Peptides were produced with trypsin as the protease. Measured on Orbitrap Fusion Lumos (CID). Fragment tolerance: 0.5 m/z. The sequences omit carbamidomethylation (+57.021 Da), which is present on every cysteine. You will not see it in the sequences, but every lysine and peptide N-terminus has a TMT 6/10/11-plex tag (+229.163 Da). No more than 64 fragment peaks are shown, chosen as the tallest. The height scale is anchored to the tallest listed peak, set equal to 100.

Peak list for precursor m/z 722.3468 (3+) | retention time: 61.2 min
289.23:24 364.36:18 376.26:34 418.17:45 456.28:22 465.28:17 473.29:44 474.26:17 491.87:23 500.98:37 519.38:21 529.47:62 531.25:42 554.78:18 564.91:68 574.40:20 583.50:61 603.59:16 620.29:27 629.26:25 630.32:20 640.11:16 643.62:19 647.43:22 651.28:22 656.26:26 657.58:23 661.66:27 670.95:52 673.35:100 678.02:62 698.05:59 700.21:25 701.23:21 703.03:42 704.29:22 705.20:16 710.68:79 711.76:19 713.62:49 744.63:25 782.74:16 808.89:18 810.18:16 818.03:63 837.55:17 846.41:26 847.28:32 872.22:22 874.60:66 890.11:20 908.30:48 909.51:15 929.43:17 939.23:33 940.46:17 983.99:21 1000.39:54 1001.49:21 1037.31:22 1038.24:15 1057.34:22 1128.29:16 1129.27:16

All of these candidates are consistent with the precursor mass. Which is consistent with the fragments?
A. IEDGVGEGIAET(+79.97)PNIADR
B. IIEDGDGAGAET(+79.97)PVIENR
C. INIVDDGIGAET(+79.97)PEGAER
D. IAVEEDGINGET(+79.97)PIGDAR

Best fit: B

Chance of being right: 99%
Fragment matches: 289.23 = y2 | 364.36 = y6^2 | 418.17 = y3 | 456.28 = b2 | 519.38 = y8^2 | 529.47 = b9^2 | 531.25 = y4 | 554.78 = y9^2 | 564.91 = b10^2 | 583.50 = y10^2 | 620.29 = b11-18^2 | 629.26 = b11^2 | 647.43 = y12^2 | 670.95 = b12-98^2 | 700.21 = b4 | 808.89 = b14-18^2 | 818.03 = b14^2 | 872.22 = b6 | 874.60 = b15^2 | 890.11 = b16-98^2 | 908.30 = y7 | 929.43 = b7 | 939.23 = b16^2 | 1000.39 = b8 | 1001.49 = b8 13C | 1037.31 = y8 | 1038.24 = y8 13C | 1057.34 = b9